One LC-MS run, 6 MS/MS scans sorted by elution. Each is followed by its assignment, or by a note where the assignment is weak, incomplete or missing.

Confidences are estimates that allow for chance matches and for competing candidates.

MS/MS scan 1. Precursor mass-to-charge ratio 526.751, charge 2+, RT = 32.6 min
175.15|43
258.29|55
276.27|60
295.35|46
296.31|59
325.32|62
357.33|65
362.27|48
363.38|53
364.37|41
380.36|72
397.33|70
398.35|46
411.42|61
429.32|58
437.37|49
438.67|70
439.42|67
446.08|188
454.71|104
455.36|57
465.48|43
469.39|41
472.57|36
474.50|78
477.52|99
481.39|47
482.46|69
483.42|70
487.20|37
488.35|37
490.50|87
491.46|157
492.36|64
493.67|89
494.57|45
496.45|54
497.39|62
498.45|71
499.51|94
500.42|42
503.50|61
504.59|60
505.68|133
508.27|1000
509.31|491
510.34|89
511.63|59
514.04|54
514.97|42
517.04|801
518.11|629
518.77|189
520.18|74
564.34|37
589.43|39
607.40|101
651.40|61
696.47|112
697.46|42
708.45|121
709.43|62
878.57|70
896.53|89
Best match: RAEYSPC[Propionamide]R
How sure: 40%
Alternatives: none found
Peaks accounted for: 175.15 y1+, 357.33 b3+, 429.32 y3-NH3+, 446.08 y3+, 589.43 b5-H2O+, 607.40 b5+, 696.47 y5+, 697.46 y5+ M+1, 896.53 y7+

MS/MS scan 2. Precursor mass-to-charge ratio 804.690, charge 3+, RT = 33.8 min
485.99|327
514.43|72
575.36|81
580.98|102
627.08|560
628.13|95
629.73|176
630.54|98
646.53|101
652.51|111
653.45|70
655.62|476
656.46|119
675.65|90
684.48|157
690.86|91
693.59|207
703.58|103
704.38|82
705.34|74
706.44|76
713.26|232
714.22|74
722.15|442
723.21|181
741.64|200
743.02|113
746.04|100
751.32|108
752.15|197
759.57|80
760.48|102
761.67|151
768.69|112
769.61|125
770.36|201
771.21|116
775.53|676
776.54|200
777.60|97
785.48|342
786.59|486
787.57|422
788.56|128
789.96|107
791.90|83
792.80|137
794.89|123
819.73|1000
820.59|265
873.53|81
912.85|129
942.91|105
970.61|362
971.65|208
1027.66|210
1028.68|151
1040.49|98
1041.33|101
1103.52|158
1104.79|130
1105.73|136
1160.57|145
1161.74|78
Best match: GESGNKGEP[Oxidation]GSAGP[Oxidation]QGPP[Oxidation]GPSGEEGK
How sure: 35%
Alternatives: none found
Peaks accounted for: 485.99 y10++, 514.43 y11++, 693.59 b15++, 722.15 b16++, 759.57 b8+, 760.48 y8+, 770.36 b17++, 873.53 y9+, 970.61 y10+, 971.65 y10+ M+1, 1027.66 y11+, 1028.68 y11+ M+1, 1040.49 b23++

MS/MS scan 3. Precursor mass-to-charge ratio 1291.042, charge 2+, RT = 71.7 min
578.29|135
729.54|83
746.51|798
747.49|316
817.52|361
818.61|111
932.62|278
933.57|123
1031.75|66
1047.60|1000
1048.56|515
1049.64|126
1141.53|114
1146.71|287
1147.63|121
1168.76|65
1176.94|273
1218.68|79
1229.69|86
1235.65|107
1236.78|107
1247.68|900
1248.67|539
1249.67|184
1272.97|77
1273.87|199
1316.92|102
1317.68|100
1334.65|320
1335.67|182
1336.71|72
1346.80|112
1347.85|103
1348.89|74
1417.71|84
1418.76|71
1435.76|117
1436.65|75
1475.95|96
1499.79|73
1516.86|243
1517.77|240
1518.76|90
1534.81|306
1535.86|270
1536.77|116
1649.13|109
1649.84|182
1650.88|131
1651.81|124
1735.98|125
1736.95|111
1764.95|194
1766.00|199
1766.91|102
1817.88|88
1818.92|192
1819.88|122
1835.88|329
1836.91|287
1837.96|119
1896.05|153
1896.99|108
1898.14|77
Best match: NDAGQAEC[Carbamidomethyl]SC[Propionamide]QVTVDDAPASENTK
How sure: 70%
Alternatives: none found
Peaks accounted for: 578.29 y5+, 729.54 y7-NH3+, 746.51 y7+, 747.49 y7+ M+1, 817.52 y8+, 818.61 y8+ M+1, 932.62 y9+, 1047.60 y10+, 1048.56 y10+ M+1, 1146.71 y11+, 1147.63 y11+ M+1, 1176.94 y22++, 1218.68 b11-NH3+, 1229.69 y12-H2O+, 1235.65 b11+, 1247.68 y12+, 1248.67 y12+ M+1, 1334.65 b12+, 1335.67 b12+ M+1, 1346.80 y13+, 1347.85 y13+ M+1, 1417.71 b13-H2O+, 1435.76 b13+, 1436.65 b13+ M+1, 1516.86 b14-H2O+, 1534.81 b14+, 1535.86 b14+ M+1, 1649.84 b15+, 1650.88 b15+ M+1, 1735.98 y16+, 1736.95 y16+ M+1, 1764.95 b16+, 1766.00 b16+ M+1, 1817.88 b17-H2O+, 1818.92 b17-NH3+, 1819.88 b17-NH3+ M+1, 1835.88 b17+, 1836.91 b17+ M+1, 1896.05 y17+, 1896.99 y17+ M+1

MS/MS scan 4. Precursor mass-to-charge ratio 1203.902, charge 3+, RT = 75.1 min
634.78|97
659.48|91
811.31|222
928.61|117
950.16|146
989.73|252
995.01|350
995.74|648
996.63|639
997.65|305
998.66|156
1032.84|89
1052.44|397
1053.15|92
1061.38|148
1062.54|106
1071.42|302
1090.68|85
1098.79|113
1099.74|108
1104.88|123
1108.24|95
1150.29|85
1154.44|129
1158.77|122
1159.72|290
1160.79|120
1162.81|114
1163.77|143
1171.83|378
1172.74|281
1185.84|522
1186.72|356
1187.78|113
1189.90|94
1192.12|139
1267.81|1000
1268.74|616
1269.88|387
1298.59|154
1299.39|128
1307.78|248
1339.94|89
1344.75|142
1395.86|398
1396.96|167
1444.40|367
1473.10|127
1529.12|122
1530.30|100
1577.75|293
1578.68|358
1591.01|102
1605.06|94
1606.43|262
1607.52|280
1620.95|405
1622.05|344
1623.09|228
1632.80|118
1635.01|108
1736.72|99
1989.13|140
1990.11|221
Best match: DGAVGERGDRGDPGPAGLPGSQGAPGTPGPVGAPGDAGQ[Deamidated]R at M+1
How sure: 20%
Alternatives: DGAVGERGDRGDPGPAGLPGSQGAPGTPGPVGAPGDAGQR at M+2 10%
Peaks accounted for, taking the likeliest candidate: 928.61 y10+, 1052.44 b23++ or b11-H2O+, 1298.59 y30++

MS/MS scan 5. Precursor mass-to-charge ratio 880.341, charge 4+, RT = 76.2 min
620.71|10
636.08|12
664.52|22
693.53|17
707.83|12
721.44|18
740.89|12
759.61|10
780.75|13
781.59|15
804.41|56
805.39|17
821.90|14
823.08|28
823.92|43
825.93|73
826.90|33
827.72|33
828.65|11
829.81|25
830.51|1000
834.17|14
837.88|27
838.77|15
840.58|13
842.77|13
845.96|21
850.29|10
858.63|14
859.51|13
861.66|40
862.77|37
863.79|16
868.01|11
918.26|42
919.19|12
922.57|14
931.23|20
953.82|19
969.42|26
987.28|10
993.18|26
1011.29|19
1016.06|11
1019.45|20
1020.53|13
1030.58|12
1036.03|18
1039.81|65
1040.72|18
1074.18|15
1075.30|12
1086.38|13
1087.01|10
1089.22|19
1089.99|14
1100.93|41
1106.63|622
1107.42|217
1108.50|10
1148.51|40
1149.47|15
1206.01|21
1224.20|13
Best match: SNPDQADVDHDFVGDAC[Carbamidomethyl]DSDQDQDGDGHQ[Deamidated]DSR
How sure: 40%
Alternatives: SNPDQADVDHDFVGDAC[Carbamidomethyl]DSDQDQDGDGHQDSR at M+1 25%; SNPDQADVDHDFVGDAC[Carbamidomethyl]DSDQ[Deamidated]DQDGDGHQDSR 15%; SNPDQADVDHDFVGDAC[Carbamidomethyl]DSDQDQ[Deamidated]DGDGHQDSR 15%
Organism: Homo sapiens
Peaks accounted for, taking the likeliest candidate: 918.26 y16++, 1039.81 y19++, 1106.63 y30+++

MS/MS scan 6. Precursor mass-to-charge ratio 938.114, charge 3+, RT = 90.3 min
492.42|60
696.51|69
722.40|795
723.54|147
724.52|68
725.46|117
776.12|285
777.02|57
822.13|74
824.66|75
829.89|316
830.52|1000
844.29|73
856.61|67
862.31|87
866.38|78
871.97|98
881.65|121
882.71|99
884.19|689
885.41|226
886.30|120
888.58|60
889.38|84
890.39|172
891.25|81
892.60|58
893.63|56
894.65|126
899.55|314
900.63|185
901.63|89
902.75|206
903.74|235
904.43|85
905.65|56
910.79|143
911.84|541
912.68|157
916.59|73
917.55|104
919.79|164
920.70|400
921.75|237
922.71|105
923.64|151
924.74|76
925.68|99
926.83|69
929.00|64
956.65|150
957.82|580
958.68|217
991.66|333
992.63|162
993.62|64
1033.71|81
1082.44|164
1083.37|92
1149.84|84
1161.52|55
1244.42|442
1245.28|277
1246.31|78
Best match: EGVQKEDIPPAD[Carbamidomethyl]LSDQVPDTESETR
How sure: 15%
Alternatives: EGVQKEDIPPADLSDQVPD[Carbamidomethyl]TESETR 10%; EGVQKEDIPPADLSD[Carbamidomethyl]QVPDTESETR 5%
Peaks accounted for, taking the likeliest candidate: 492.42 y4+, 722.40 y6+, 723.54 y6+ M+1, 725.46 b13++, 890.39 b16++, 899.55 b8+, 900.63 b8+ M+1, 957.82 y17++, 1033.71 y9+, 1161.52 y10+

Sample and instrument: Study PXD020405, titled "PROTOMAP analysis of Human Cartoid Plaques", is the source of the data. Species sampled: Homo sapiens. The sample: material: carotid atherosclerotic plaque tissue; clinical group: carotid atherosclerosis; method: SDS-PAGE in-gel tryptic digest, label-free LC-MS/MS; fraction: gel band 4. Proteins were subjected to digestion with trypsin. Ions fragmented via CID. MS2 resolution: low (0.5 m/z tolerance).